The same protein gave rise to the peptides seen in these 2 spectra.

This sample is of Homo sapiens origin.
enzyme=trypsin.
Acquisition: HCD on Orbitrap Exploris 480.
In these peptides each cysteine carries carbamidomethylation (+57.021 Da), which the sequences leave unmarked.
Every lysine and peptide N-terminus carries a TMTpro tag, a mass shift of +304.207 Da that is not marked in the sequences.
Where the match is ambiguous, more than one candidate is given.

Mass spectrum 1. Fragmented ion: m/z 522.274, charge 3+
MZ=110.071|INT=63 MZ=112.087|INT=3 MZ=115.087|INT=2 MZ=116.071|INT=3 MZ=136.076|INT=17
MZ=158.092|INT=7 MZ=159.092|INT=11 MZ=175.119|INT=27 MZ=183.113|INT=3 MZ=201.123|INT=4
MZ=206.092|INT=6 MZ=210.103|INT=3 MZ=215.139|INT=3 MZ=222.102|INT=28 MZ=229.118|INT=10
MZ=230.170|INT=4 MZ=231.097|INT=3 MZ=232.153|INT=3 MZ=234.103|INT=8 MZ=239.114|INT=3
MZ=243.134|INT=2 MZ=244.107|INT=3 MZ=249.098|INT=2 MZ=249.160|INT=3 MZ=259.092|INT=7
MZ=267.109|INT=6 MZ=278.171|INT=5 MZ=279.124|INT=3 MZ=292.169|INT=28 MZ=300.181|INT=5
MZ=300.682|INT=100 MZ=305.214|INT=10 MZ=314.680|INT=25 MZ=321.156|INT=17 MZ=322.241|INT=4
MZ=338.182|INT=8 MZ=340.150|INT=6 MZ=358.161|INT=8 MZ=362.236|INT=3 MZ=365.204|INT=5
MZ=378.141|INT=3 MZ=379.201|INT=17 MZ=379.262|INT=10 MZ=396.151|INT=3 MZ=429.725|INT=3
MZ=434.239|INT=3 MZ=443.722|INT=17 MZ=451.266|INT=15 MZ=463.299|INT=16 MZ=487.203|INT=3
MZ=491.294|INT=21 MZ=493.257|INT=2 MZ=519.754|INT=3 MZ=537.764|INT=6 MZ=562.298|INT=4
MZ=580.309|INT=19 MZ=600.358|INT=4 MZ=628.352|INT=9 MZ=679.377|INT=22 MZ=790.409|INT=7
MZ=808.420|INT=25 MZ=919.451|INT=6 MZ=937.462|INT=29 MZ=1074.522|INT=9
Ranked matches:
1) WHEEVEIYR, 99%
Identified fragments:
110.071 imm H
937.462 y7
175.119 y1
314.680 b2^2
808.420 y6
679.377 y5
491.294 b1
580.309 y4
379.201 b3^2
136.076 imm Y
443.722 b4^2
321.156 y2-17
463.299 a1
451.266 y3
159.092 imm W
229.118 EV internal
305.214 cleaved tag
628.352 b2
1074.522 y8
338.182 y2
358.161 EEV internal
158.092 y1-17
790.409 y6-18
259.092 EE internal
267.109 HE internal
919.451 y7-18
537.764 y8^2
340.150 EEV-18 internal
201.123 EV-28 internal
600.358 a2
562.298 y4-18
487.203 EEVE internal
112.087 imm R-17
434.239 y3-17
215.139 EI-28 internal
239.114 HE-28 internal
378.141 HEE-18 internal
231.097 EE-28 internal
396.151 HEE internal
249.098 HE-18 internal
243.134 EI internal
493.257 b5^2

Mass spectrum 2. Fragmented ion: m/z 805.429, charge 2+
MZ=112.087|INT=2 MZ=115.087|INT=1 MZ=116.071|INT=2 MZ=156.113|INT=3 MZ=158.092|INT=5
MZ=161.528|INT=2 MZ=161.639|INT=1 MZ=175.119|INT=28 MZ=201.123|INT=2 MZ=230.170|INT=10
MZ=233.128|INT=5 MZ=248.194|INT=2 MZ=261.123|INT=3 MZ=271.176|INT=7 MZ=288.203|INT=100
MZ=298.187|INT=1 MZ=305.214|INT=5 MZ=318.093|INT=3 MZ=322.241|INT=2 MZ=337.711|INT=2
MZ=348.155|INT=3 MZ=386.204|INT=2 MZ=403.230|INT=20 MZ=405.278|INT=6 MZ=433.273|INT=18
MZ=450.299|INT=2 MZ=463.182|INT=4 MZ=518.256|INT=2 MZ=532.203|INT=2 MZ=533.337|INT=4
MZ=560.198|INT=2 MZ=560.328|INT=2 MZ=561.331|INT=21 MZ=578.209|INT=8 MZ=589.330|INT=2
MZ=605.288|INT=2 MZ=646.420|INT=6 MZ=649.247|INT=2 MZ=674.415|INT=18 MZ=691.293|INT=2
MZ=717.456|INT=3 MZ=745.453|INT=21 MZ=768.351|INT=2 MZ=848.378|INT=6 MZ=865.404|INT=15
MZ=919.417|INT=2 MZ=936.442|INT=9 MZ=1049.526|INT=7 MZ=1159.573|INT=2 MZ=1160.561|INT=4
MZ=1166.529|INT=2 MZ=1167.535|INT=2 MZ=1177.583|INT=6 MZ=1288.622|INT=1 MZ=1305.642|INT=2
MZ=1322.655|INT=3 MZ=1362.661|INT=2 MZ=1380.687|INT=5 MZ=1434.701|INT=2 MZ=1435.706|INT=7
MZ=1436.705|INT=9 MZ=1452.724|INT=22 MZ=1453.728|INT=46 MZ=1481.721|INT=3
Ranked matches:
1) QQLAPYSDDLR, 99%
Identified fragments:
288.203 y2
175.119 y1
745.453 b4
561.331 b2
403.230 y3
433.273 b1
674.415 b3
865.404 y7
936.442 y8
578.209 PYSDD internal
271.176 y2-17
1049.526 y9
405.278 a1
848.378 y7-17
646.420 a3
1177.583 y10
158.092 y1-17
305.214 cleaved tag
233.128 PY-28 internal
533.337 a2
463.182 PYSD internal
1160.561 y10-17
1322.655 b9
261.123 PY internal
717.456 a4
318.093 SDD internal
348.155 PYS internal
112.087 imm R-17
1159.573 y10-18
386.204 y3-17
919.417 y8-17
518.256 y4
605.288 y5
768.351 y6
691.293 PYSDDL internal

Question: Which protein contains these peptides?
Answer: Apolipoprotein A-I (APOA1, P15497, Bos taurus).

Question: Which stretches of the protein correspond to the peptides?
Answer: WHEEVEIYR (131-139), QQLAPYSDDLR (184-194).

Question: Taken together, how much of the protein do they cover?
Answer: 8% of the protein: 20 of 265 residues.